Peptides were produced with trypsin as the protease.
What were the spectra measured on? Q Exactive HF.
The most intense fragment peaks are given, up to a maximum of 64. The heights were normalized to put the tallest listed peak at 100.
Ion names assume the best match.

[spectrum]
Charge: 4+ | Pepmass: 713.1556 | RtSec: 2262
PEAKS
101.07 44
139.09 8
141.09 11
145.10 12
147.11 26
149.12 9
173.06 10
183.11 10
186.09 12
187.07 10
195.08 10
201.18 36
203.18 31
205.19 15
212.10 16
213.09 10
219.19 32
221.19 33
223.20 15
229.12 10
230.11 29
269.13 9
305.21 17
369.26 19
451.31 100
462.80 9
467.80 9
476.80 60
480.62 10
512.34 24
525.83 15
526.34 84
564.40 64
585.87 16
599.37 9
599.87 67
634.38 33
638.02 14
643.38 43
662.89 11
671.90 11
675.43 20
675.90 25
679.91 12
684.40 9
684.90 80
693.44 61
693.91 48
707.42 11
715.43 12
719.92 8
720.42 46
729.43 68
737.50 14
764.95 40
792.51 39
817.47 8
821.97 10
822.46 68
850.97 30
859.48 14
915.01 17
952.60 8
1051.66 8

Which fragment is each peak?
101.07 [immonium Q], 173.06 [internal-DG], 186.09 [internal-GQ], 187.07 [internal-AD], 212.10 [internal-QT-H2O], 229.12 [internal-VE], 230.11 [internal-QT], 369.26 [b1^2], 451.31 [y1], 467.80 [b3-H2O^2], 476.80 [b3^2], 526.34 [b4^2], 564.40 [y2], 599.87 [b5^2], 634.38 [b6-H2O^2], 643.38 [b6^2], 675.43 [y3-H2O], 684.90 [b7-H2O^2], 693.44 [y3], 693.91 [b7^2], 720.42 [b8-H2O^2], 729.43 [b8^2], 737.50 [b1], 764.95 [b9^2], 792.51 [y4], 822.46 [b10^2], 850.97 [b11^2], 952.60 [b3], 1051.66 [b4]

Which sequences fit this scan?
[+304.2054]-K[+304.2054]SQVFSTAADGQTQVEIK[+304.2054] - firm

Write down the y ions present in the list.
y1, y2, y3 and y4.